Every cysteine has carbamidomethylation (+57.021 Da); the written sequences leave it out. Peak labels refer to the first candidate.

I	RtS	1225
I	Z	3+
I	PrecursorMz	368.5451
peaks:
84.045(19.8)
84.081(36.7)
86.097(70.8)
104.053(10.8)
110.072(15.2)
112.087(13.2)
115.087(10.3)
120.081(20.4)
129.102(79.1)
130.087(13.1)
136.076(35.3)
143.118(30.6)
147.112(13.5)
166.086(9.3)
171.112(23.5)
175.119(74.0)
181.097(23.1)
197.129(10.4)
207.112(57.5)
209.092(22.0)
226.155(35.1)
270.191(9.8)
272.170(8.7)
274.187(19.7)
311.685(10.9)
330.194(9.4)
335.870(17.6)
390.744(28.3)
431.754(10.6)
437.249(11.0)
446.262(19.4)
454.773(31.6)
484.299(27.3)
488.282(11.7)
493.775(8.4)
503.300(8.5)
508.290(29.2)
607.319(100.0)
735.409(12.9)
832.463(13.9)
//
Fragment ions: [(175.12, "y1"), (607.32, "y5"), (735.41, "y6"), (832.46, "y7"), (171.11, "b2"), (493.78, "y9-H2O 2+"), (143.12, "a2"), (84.08, "imm(K-NH3)"), (112.09, "imm(R-NH3)"), (136.08, "imm(Y)")]
Possible sequences:
- VATPKPATYR	99%
PTMs: none | Calculated monoisotopic mass: 1102.6135 Da | Share of listed intensity explained: 34% | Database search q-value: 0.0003 | Protein: FHA domain-containing protein (DPMN_065973, A0A9D3YWY0) | Organism: Dreissena polymorpha | Measured neutral mass: 1102.613 Da | Order not shown by the fragments: V1-A2, P6-Y9

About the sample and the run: The sample derives from Dreissena polymorpha. Proteins were cut into peptides with trypsin. Instrument | Q Exactive.